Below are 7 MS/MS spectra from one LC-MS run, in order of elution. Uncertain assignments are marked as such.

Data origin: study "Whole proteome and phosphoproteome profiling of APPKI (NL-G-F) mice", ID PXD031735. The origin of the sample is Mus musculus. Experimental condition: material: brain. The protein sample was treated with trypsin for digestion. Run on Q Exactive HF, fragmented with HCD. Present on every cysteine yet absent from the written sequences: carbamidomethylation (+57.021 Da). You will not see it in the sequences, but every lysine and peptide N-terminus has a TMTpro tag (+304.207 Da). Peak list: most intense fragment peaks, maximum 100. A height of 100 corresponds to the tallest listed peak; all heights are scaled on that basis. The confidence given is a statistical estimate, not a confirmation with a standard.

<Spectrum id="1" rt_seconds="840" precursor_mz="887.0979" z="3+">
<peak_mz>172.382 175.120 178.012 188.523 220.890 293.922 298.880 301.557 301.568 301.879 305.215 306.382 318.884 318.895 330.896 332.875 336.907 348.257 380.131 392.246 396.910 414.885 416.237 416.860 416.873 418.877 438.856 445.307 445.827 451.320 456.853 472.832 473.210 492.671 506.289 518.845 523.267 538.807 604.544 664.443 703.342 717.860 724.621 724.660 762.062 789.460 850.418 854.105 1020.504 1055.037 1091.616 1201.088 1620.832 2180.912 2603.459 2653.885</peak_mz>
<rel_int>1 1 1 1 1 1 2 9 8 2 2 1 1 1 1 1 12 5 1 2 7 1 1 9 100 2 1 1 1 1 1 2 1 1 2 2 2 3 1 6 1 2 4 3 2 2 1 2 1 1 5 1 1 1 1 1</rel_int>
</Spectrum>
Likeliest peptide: SNSQENVEAS(+79.97)HPSQDGKR as its M+1 isotope (confidence 50%); SNS(+79.97)QENVEASHPSQDGKR as its M+1 isotope (confidence 20%); other (confidence 30%)
Labelled peaks under the best match: 664.443: y3 | 1091.616: y7 | 854.105: p-H3PO4^3 | 305.215: intact tag | 392.246: b1 | 506.289: b2 | 850.418: b5 | 175.120: y1

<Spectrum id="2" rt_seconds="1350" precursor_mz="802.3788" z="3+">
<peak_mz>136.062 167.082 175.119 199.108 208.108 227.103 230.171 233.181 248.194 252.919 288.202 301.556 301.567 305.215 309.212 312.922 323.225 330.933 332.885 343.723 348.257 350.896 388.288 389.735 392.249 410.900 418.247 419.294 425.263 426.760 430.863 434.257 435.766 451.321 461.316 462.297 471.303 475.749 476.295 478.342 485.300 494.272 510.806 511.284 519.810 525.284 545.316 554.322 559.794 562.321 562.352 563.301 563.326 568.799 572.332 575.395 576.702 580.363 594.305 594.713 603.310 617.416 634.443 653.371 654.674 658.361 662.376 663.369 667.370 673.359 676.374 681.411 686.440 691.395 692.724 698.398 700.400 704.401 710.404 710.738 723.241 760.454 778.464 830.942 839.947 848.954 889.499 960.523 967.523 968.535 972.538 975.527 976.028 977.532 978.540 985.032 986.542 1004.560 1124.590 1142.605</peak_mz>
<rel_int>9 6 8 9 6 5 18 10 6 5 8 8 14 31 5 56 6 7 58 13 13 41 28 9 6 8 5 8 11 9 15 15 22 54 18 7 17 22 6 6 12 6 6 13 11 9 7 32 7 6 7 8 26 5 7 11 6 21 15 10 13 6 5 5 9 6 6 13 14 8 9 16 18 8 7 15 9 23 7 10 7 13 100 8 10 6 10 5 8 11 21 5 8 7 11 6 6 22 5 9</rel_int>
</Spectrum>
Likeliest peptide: RRS(+79.97)PSVS(+79.97)S(+79.97)PEPTEK (confidence 55%); RRS(+79.97)PS(+79.97)VSS(+79.97)PEPTEK (confidence 40%)
Protein's organism: Mus musculus
Labelled peaks under the best match: 778.464: y4 | 451.321: y1 | 305.215: intact tag | 475.749: b5-H2O^2 | 1004.560: y6 | 435.766: b5-H3PO4^2 | 580.363: y2 | 686.440: b3-H3PO4 | 461.316: b1 | 681.411: y3 | 343.723: b3-H3PO4^2 | 760.454: y4-H2O | 485.300: b6-H3PO4^2 | 889.499: y5-H2O | 389.735: y4^2 | 525.284: b6-H2O^2 | 562.352: y2-H2O | 986.542: y6-H2O | 494.272: y6-NH3^2 | 392.249: b4-H3PO4^2 | 617.416: b2 | 568.799: b7-H3PO4^2 | 309.212: b2^2

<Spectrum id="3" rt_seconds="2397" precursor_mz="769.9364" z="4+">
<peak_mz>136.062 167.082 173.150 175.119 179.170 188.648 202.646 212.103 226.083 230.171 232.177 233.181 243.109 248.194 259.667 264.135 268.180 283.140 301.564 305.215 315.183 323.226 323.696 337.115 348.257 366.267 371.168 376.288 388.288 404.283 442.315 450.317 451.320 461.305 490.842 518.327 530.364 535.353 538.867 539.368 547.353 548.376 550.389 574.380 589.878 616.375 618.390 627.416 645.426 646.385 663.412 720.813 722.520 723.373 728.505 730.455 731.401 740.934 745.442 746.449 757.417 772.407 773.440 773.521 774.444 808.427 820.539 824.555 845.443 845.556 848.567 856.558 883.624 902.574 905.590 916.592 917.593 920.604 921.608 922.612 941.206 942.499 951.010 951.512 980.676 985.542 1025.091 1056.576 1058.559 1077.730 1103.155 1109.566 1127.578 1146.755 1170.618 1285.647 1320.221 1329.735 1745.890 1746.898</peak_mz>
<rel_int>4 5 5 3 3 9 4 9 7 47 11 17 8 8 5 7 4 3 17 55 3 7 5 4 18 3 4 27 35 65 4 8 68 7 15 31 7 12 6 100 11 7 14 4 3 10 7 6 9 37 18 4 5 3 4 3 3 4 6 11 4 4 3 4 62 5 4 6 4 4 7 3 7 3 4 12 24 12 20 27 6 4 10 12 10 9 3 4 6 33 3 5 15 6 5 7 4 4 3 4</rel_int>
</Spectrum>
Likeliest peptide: no confident match

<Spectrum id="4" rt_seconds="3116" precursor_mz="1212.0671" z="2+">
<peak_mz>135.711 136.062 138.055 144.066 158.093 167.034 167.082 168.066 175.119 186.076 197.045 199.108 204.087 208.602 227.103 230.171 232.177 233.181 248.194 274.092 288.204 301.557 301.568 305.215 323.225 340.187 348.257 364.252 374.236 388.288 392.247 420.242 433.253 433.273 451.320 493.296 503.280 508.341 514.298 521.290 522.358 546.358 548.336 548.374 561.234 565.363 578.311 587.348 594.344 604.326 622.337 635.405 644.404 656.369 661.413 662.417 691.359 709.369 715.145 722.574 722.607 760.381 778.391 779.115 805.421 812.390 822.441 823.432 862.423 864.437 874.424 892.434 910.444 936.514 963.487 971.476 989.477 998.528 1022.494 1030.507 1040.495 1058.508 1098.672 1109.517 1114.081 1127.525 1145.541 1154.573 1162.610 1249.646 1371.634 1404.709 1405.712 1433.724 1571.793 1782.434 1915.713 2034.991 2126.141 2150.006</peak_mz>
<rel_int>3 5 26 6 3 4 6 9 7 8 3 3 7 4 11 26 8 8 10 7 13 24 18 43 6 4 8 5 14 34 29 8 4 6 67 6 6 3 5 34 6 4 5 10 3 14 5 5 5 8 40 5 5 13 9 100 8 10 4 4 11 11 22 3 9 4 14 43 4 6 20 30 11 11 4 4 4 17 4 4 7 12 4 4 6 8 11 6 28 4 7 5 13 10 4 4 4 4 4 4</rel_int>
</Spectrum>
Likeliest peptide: SETSSNPS(+79.97)SPEICPN(+0.98)K (confidence 60%); SETSSNPSS(+79.97)PEICPNK as its M+1 isotope (confidence 20%); SETSSNPS(+79.97)SPEICPNK as its M+1 isotope (confidence 5%); other (confidence 15%)
Protein's organism: Mus musculus
Labelled peaks under the best match: 451.320: y1 | 823.432: y4 | 305.215: intact tag | 622.337: b3 | 521.290: b2 | 892.434: b6-H2O | 392.247: b1 | 1162.610: y7 | 778.391: b5-H2O | 910.444: b6 | 936.514: y5 | 709.369: b4 | 805.421: y4-H2O | 604.326: b3-H2O | 691.359: b4-H2O | 503.280: b2-H2O | 493.296: a2 | 594.344: a3 | 364.252: a1 | 548.336: y2-H2O | 989.477: b7-H2O | 340.187: internal-PEI | 1249.646: y8

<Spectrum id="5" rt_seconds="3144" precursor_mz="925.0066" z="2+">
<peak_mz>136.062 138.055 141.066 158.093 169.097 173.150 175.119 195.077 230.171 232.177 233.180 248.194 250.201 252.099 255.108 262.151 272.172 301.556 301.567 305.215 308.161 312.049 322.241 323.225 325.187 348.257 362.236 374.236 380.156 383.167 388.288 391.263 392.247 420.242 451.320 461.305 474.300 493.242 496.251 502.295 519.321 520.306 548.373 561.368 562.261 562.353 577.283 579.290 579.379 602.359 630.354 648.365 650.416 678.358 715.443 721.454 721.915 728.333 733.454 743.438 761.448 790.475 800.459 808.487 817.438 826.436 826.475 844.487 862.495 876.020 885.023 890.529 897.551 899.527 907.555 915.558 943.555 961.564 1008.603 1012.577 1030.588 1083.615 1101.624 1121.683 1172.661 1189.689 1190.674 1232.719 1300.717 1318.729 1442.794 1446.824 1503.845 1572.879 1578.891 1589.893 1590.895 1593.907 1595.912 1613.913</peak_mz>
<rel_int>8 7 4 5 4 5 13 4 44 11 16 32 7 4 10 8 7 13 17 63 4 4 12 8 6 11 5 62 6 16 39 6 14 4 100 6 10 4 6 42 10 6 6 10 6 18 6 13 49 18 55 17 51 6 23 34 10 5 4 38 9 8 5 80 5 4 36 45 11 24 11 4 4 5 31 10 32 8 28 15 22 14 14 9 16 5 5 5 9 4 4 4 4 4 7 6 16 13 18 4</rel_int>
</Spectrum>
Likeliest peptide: S(+79.97)QQLTVSAAQK (confidence 99%)
Modifications: phosphorylation on S1
Molecular formula: C64[13C]14H136N17[15N]4O27P
Backbone bonds with an ion: 8 of 10
Protein's organism: Mus musculus
Labelled peaks: 451.320: y1 | 808.487: y5 | 305.215: intact tag | 630.354: b3-H3PO4 | 650.416: y3 | 579.379: y2 | 844.487: b5-H3PO4 | 502.295: b2-H3PO4 | 743.438: b4-H3PO4 | 721.454: y4 | 943.555: b6-H3PO4 | 907.555: y6 | 1008.603: y7 | 876.020: p-H3PO4^2 | 1030.588: b7-H3PO4 | 562.353: y2-NH3 | 1172.661: b9-H3PO4 | 1101.624: b8-H3PO4 | 561.368: y2-H2O | 1300.717: b10-H3PO4 | 1121.683: y8 | 790.475: y5-H2O | 728.333: b3 | 1232.719: y9-NH3 | 890.529: y6-NH3

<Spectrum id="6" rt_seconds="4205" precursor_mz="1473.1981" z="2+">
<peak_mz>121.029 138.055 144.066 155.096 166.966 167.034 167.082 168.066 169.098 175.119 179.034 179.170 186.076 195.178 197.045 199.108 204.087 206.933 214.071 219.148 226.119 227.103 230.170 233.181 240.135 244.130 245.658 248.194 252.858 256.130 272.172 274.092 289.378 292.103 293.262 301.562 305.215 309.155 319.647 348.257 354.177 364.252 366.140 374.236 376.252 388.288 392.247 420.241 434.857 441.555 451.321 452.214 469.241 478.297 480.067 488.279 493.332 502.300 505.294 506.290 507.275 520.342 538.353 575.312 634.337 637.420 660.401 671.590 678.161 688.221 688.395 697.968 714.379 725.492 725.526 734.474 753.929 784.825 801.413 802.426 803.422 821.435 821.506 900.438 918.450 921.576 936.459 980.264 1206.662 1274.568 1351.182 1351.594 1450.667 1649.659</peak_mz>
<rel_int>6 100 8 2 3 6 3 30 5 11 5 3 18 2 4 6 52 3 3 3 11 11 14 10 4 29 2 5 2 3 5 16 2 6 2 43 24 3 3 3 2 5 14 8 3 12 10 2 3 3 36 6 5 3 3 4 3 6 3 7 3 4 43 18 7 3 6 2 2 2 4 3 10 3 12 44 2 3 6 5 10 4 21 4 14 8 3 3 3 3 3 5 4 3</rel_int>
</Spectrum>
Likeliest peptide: SNS(+79.97)LDDSTEDVQSM(+15.99)DVSPVSK as its M+1 isotope (confidence 40%); SNSLDDSTEDVQS(+79.97)M(+15.99)DVSPVSK as its M+1 isotope (confidence 30%); SNSLDDS(+79.97)TEDVQSM(+15.99)DVSPVSK as its M+1 isotope (confidence 10%); other (confidence 20%)
Labelled peaks under the best match: 734.474: y4 | 538.353: y2 | 451.321: y1 | 305.215: intact tag | 821.506: y5 | 575.312: b3-H3PO4 | 918.450: b6-H3PO4 | 392.247: b1 | 803.422: b5-H3PO4 | 506.290: b2 | 364.252: a1 | 688.395: b4-H3PO4 | 488.279: b2-H2O | 520.342: y2-H2O | 637.420: y3 | 478.297: a2

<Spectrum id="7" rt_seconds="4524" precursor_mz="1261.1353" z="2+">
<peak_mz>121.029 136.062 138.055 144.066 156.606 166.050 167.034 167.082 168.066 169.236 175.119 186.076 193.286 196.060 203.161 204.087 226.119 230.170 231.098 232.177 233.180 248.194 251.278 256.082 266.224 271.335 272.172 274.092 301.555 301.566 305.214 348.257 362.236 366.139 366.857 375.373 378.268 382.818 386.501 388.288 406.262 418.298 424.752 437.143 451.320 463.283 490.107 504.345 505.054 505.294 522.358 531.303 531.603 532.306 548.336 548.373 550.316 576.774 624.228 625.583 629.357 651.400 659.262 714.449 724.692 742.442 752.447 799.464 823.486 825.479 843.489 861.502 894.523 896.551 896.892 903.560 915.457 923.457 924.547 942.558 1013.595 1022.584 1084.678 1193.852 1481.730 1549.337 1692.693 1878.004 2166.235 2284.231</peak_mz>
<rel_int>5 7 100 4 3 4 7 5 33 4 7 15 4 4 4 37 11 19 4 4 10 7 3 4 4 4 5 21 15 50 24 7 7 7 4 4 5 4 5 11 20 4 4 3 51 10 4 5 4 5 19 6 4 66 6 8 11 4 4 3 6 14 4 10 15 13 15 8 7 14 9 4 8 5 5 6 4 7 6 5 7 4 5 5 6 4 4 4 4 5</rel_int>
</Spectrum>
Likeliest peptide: TGS(+79.97)PLTVATGNDQAATEAK as its M+1 isotope (confidence 85%); other (confidence 15%)
Modifications: phosphorylation on S3
Molecular formula: C91[13C]14H177N24[15N]4O40P
Backbone bonds with an ion: 9 of 18
Protein's organism: Mus musculus
Labelled peaks: 532.306: b3-H3PO4 | 451.320: y1 | 305.214: intact tag | 406.262: b1 | 522.358: y2 | 752.447: y4 | 651.400: y3 | 742.442: b5-H3PO4 | 463.283: b2 | 843.489: b6-H3PO4 | 894.523: y6 | 1013.595: b8-H3PO4 | 823.486: y5 | 923.457: b6-H2O | 629.357: b4-H3PO4 | 504.345: y2-H2O | 378.268: a1 | 942.558: b7-H3PO4 | 1022.584: y7